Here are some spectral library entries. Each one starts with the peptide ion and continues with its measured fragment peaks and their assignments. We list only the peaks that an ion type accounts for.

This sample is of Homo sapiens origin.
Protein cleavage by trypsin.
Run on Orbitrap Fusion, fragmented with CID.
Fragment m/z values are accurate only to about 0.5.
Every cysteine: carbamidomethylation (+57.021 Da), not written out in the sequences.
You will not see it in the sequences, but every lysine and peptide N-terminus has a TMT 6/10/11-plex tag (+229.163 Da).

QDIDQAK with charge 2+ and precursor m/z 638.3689
376.30 | 32% "y1"
377.29 | 9% "y1 isotope"
402.29 | 10% "y5 2+"
447.25 | 39% "y2"
473.25 | 30% "b2"
474.13 | 10% "b2 isotope"
558.44 | 11% "a3 or y3-NH3"
575.34 | 90% "y3"
576.33 | 18% "y3 isotope"
586.33 | 17% "b3"
629.59 | 100% "prec-H2O 2+"
690.44 | 15% "y4"
701.40 | 93% "b4"
702.35 | 23% "b4 isotope"
803.43 | 12% "y5"
829.42 | 27% "b5"
900.51 | 26% "b6 or y6-H2O"
918.47 | 11% "y6"
Confidence: 99%

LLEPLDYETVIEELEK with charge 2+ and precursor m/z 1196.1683
343.15 | 13% "b1"
376.28 | 18% "y1"
456.34 | 44% "b2"
505.29 | 24% "y2"
557.33 | 8% "a3"
585.38 | 96% "b3"
586.22 | 37% "b3 isotope"
618.37 | 31% "y3"
795.51 | 19% "b5"
876.53 | 34% "y5"
910.55 | 100% "b6"
911.66 | 59% "b6 isotope"
989.60 | 9% "y6"
1171.69 | 8% "y8-H2O"
1300.70 | 10% "y9-H2O"
1402.81 | 15% "b10"
1403.75 | 10% "b10 isotope"
1481.84 | 90% "y10"
1482.86 | 48% "y10 isotope"
1515.85 | 10% "b11"
1596.80 | 19% "y11"
1597.61 | 8% "y11 isotope"
1644.91 | 11% "b12"
1806.98 | 58% "y13"
1808.01 | 81% "y13 isotope"
Confidence: 99%

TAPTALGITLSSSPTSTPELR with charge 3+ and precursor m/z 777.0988
288.31 | 10% "y2"
514.28 | 100% "y4"
515.25 | 27% "y4 isotope"
575.80 | 57% "b10-H2O 2+"
585.11 | 27% "b10 2+"
615.31 | 11% "y5"
619.45 | 9% "b11-H2O 2+"
628.42 | 52% "b11 2+"
663.05 | 31% "b12-H2O 2+"
671.93 | 10% "b12 2+"
706.58 | 87% "b13-H2O 2+"
784.33 | 12% "b6"
900.40 | 92% "y8"
901.50 | 39% "y8 isotope"
908.89 | 29% "b17 2+"
954.54 | 10% "b8"
955.61 | 18% "y19-H2O 2+"
987.61 | 39% "y9"
1055.71 | 8% "b9"
1074.54 | 28% "y10"
1075.57 | 11% "y10 isotope"
1078.25 | 25% "b20 2+"
1161.60 | 18% "y11"
1162.47 | 16% "y11 isotope"
1429.83 | 11% "b13"
Confidence: 99%

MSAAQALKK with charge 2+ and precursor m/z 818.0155
361.27 | 67% "b1"
376.20 | 57% "y1"
448.34 | 58% "b2"
501.23 | 16% "b3-H2O"
519.39 | 28% "b3"
590.37 | 46% "b4"
591.22 | 14% "b4 isotope"
638.05 | 64% "y8 2+"
718.36 | 55% "b5"
733.58 | 68% "y2"
734.55 | 26% "y2 isotope"
789.40 | 99% "b6"
790.43 | 38% "b6 isotope"
809.34 | 100% "prec-H2O 2+"
846.65 | 61% "y3"
847.71 | 32% "y3 isotope"
902.59 | 41% "b7"
917.72 | 91% "y4"
918.70 | 31% "y4 isotope"
1045.64 | 34% "y5"
1046.74 | 23% "y5 isotope"
1116.77 | 46% "y6"
1117.70 | 37% "y6 isotope"
1187.86 | 18% "y7"
1188.77 | 15% "y7 isotope"
1259.84 | 39% "b8"
1274.89 | 67% "y8"
1275.86 | 49% "y8 isotope"
Confidence: 99%

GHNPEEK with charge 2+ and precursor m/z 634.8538
287.19 | 9% "b1"
366.25 | 10% "y4 2+"
376.28 | 38% "y1"
396.27 | 11% "a2"
424.23 | 16% "b2"
505.37 | 25% "y2"
510.36 | 11% "a3"
520.39 | 46% "b3-H2O"
538.36 | 60% "b3"
539.16 | 14% "b3 isotope"
617.40 | 100% "b4-H2O or y3-NH3"
626.07 | 83% "prec-H2O 2+"
731.40 | 61% "y4"
732.38 | 20% "y4 isotope"
764.39 | 11% "b5"
845.38 | 18% "y5"
893.46 | 16% "b6"
894.44 | 11% "b6 isotope"
Confidence: 90%